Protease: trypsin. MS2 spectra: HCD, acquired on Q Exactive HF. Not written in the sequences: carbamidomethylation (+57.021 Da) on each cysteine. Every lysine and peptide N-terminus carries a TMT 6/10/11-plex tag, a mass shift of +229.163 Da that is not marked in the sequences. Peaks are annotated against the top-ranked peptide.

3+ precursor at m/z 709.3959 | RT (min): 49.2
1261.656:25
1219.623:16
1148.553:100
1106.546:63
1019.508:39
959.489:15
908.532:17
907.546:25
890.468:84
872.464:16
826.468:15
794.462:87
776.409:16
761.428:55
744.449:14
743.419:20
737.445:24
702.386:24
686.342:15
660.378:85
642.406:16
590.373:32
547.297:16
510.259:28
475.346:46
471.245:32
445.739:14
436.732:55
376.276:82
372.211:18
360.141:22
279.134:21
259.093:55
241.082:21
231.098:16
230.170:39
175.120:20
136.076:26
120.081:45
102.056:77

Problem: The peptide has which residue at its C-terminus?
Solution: Residue: lysine (K).

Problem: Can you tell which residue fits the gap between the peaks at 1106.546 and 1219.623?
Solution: The two peaks differ by 113.077; this matches leucine or isoleucine (L/I), residue mass 113.084.

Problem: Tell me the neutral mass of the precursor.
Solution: First m/z − 1.00728, then × 3: 2125.166 Da.

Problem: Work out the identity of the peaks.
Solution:
376.276,y1
475.346,y2
590.373,y3
737.445,y4
794.462,y5
907.546,y6
702.386,b4
890.468,b6
1106.546,b8
1219.623,b9
660.378,y10-18(2+)
872.464,b6-18
959.489,b7-18
102.056,imm(E)
120.081,imm(F)
230.170,whole tag

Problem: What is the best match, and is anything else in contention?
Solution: TELESTSEILGFDVK 0.99

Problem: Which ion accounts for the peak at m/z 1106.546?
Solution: The identity of the m/z 1106.546 peak is b8: the first 8 residues (TELESTSE), charge 1+.